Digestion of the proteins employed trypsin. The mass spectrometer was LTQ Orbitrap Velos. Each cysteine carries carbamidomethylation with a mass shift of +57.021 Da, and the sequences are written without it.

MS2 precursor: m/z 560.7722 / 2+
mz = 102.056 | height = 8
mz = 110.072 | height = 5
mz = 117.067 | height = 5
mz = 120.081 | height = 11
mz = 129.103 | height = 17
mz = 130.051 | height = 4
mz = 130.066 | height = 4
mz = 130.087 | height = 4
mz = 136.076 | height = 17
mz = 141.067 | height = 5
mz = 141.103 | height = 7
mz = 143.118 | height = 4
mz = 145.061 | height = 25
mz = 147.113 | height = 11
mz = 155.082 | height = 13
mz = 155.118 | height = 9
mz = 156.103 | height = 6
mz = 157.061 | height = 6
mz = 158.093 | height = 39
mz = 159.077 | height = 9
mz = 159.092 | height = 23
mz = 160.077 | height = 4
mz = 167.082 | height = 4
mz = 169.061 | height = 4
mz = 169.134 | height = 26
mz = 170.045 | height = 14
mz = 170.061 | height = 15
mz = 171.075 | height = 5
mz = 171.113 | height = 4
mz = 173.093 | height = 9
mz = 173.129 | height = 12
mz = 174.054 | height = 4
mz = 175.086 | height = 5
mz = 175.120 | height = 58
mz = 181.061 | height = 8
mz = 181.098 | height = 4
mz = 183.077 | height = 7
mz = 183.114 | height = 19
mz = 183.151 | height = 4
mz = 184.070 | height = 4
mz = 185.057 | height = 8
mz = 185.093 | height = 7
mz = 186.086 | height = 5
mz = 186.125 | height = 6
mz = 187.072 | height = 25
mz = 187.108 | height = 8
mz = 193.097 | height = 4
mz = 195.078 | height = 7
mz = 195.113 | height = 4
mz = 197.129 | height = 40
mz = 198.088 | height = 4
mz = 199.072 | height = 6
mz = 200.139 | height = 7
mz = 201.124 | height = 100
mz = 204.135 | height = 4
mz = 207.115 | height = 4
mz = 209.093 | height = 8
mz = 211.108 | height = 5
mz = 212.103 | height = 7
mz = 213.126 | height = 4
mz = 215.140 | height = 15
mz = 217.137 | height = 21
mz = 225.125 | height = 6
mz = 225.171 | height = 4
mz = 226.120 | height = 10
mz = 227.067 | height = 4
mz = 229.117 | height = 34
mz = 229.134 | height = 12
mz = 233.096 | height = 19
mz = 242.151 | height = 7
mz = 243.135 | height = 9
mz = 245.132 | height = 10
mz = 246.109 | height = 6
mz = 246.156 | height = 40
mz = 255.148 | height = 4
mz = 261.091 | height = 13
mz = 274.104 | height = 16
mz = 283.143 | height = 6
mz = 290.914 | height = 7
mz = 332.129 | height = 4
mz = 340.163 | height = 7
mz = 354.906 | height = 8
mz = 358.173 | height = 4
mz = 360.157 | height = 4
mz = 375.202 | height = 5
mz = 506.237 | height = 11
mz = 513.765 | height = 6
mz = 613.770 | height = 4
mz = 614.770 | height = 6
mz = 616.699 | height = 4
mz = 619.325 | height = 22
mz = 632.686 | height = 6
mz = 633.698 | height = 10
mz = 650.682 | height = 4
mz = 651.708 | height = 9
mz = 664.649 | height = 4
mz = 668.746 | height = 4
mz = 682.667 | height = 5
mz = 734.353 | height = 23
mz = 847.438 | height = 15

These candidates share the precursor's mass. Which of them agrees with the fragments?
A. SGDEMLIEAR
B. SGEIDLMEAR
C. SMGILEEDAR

Answer: B
How many b and y ions match? 4 for A, 9 for B and 2 for C.

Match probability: 0.99
Interpreted peaks:
immonium E 102.056
a2 117.067
b2 145.061
y1-NH3 158.093
y1 175.120
a3 246.109
y2 246.156
b3 274.104
internal MEA 332.129
y3-NH3 358.173
internal DLM 360.157
y3 375.202
y4 506.237
y5 619.325
y6 734.353
y7 847.438